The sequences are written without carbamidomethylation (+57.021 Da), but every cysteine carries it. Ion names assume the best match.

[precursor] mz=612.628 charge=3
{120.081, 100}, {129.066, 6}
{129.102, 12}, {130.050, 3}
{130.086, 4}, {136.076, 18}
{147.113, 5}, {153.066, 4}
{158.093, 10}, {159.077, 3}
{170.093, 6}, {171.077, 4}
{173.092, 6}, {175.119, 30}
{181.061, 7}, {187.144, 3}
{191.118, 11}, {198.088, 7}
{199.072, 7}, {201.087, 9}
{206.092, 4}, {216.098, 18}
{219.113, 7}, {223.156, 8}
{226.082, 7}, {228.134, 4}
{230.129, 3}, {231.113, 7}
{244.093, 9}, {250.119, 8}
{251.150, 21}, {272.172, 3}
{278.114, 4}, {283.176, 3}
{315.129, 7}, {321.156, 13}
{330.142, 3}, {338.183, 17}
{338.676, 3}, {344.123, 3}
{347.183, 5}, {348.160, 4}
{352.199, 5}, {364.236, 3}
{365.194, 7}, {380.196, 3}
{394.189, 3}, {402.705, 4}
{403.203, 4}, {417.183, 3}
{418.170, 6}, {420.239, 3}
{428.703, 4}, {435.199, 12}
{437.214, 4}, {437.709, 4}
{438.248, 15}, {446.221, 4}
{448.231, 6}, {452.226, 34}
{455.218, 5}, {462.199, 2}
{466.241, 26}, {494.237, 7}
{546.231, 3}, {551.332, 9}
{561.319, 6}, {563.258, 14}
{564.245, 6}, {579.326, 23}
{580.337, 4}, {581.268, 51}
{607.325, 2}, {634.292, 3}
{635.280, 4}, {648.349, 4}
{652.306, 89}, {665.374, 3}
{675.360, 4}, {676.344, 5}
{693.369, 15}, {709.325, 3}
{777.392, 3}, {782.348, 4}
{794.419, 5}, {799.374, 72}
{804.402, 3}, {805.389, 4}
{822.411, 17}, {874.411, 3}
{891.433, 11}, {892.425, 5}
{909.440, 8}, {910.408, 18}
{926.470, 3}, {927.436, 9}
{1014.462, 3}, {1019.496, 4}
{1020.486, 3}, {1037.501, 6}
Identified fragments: 175.119 y1, 338.183 y2, 452.226 y3, 581.268 y4, 652.306 y5, 799.374 y6, 927.436 y7, 1014.462 y8, 216.098 b3, 466.241 b5, 579.326 b6, 693.369 b7, 822.411 b8, 909.440 b9, 1037.501 b10, 158.093 y1-NH3, 321.156 y2-NH3, 435.199 y3-NH3, 563.258 y4-H2O, 564.245 y4-NH3, 634.292 y5-H2O, 635.280 y5-NH3, 782.348 y6-NH3, 910.408 y7-NH3, 198.088 b3-H2O, 448.231 b5-H2O, 561.319 b6-H2O, 675.360 b7-H2O, 676.344 b7-NH3, 338.676 b7-NH3++, 804.402 b8-H2O, 805.389 b8-NH3, 402.705 b8-H2O++, 891.433 b9-H2O, 892.425 b9-NH3, 446.221 b9-H2O++, 1019.496 b10-H2O, 438.248 a5, 551.332 a6, 665.374 a7, 794.419 a8, 159.077 GT internal, 173.092 AE-CO internal, 191.118 FA-CO internal, 201.087 AE internal, 219.113 FA internal, 223.156 LH-CO internal, 226.082 NE-H2O internal, 228.134 LN internal, 244.093 NE internal, 250.119 NY-CO internal, 251.150 LH internal, 278.114 NY internal, 315.129 AEN internal, 352.199 TLH internal, 364.236 LHL internal, 365.194 HLN internal, 462.199 FAEN internal, 494.237 HLNE internal, 120.081 immonium F, 136.076 immonium Y
Top hit: GGTLHLNESQFAENYR (99%)
Molecular formula: C79H118N24O27
Calculated monoisotopic mass: 1834.8598 Da
Source protein: Oligopeptide/dipeptide ABC transporter, periplasmic peptide-binding protein, putative (TDE_0985, Q73P15)
Position in protein: 87-102

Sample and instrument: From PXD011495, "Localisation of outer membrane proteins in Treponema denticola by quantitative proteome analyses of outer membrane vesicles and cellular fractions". The material is from Treponema denticola ATCC 35405. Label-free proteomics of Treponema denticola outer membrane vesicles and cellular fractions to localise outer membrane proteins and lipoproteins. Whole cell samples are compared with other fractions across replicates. Digestion: trypsin. Acquired on Q Exactive with HCD.